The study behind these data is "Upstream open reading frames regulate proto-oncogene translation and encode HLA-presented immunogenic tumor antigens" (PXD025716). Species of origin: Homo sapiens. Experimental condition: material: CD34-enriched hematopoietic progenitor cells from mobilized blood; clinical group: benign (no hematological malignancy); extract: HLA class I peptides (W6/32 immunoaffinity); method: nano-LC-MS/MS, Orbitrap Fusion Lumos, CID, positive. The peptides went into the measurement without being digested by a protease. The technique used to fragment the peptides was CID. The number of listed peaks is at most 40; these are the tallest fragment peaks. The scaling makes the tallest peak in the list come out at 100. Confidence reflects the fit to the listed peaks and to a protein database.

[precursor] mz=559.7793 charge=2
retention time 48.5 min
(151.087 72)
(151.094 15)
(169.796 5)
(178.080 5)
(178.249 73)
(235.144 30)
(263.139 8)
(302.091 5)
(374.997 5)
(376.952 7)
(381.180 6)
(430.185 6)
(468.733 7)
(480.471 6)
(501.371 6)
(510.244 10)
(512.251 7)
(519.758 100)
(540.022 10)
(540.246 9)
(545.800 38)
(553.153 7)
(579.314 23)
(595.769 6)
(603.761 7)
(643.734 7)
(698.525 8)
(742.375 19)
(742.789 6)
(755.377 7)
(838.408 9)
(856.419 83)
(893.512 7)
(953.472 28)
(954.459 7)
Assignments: 579.314 = y(5), 742.375 = y(6), 856.419 = y(7), 510.244 = y(8)++, 263.139 = b(2), 540.246 = b(4), 755.377 = b(6), 953.472 = b(8), 838.408 = y(7)-H2O, 235.144 = a(2), 512.251 = a(4)
ID: VYNYKSPTF - 99%
Modifications: none | Molecular formula: C54H75N11O15 | Calculated mass: 1117.5444 Da | Bonds covered: 6 of 8 | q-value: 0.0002 | Order taken from the database: K5-S6, P7-T8